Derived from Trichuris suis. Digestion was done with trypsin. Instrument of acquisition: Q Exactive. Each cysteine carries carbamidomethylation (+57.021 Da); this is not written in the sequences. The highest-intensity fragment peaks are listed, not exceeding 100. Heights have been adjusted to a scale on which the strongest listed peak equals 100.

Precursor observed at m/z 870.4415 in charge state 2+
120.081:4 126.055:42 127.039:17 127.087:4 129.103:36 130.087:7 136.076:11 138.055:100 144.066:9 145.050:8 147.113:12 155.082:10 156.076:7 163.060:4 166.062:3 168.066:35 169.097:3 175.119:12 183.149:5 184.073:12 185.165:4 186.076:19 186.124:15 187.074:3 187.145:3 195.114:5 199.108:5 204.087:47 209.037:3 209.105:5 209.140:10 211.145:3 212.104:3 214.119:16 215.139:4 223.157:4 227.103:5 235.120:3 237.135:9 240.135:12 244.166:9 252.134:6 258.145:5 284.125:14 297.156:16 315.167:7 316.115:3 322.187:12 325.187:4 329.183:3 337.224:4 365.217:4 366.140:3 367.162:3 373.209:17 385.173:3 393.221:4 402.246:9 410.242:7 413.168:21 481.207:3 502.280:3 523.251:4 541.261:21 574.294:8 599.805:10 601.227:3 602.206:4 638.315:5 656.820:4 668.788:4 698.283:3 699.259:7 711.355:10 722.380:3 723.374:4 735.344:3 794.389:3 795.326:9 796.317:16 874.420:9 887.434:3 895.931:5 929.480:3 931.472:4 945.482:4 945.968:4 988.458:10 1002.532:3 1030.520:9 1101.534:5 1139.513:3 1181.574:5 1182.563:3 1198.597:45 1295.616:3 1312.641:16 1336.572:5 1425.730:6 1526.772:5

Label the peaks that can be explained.
y1 +R 175.119, y3 +NI 402.246, y5 +GD 574.294, y6 +H 711.355, y7 +Y 874.420, y8 +N 988.458, y9 +L 1101.534, y10 +P 1198.597, y10++ 599.805, y11 +N 1312.641, y11++ 656.820, y12 +L 1425.730, y13 +T 1526.772, b2 +NV 214.119, b3 +T 315.167, y10-NH3 1181.574, y11-NH3 1295.616, b3-H2O 297.156, b4-H2O 410.242, a2 186.124, internal LNP 325.187, internal TLN 329.183, Imm-Y 136.076

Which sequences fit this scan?
NVTLNPLNYHGDNIR
Confidence in the match: 99%

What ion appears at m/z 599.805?
What appears at m/z 599.805 is y10++, namely the last 10 residues (PLNYHGDNIR), charge 2+.

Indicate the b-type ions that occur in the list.
b2 and b3.

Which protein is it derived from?
Uncharacterized protein (M514_18819, A0A085NHS0), residues 528 to 542; number of other genes with the same peptide: 1.

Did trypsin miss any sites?
None present.